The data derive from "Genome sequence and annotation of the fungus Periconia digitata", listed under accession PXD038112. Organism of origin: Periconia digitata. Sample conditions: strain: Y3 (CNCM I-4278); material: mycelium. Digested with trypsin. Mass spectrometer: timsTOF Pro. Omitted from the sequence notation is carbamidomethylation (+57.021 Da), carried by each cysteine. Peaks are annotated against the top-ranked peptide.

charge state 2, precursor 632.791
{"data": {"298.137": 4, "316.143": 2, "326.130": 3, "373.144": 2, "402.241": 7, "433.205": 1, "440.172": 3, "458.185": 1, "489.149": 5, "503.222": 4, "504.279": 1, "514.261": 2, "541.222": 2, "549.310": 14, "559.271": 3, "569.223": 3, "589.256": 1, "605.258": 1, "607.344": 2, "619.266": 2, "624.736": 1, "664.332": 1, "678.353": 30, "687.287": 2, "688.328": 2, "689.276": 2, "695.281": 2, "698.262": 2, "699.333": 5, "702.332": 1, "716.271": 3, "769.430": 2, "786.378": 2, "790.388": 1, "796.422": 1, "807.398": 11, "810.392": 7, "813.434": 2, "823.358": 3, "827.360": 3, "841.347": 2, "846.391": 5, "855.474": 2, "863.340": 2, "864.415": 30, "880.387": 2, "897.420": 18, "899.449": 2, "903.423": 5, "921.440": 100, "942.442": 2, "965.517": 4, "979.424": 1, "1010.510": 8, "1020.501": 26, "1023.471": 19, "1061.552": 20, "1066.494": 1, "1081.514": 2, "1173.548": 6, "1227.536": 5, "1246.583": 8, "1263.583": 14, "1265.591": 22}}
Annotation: y3 +VQR (402.24), y4 +F (549.31), y5 +E (678.35), y6 +E (807.40), y7 +G (864.42), y8 +G (921.44), y9 +V (1020.50), b5 (458.19), b7 +EE (716.27), b8 +F (863.34), y7-H2O (846.39), y8-H2O (903.42), y10-H2O++ (559.27), b3-H2O (326.13), b5-H2O (440.17), b6-H2O (569.22), b7-H2O (698.26), a3 (316.14)
Peptide call: EDVGGEEFVQR, 0.99
Modifications: none
Monoisotopic mass: 1263.5731 Da
Intensity explained: 56%
Backbone bonds with an ion: 7 of 10
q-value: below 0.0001
Protein match: Phosphatidylethanolamine-binding protein (PDIGIT_LOCUS2300, A0A9W4U4T6)
Location: 150-160
Organism: Periconia digitata
Residues whose order the peaks leave open: E1-D2, V9-R11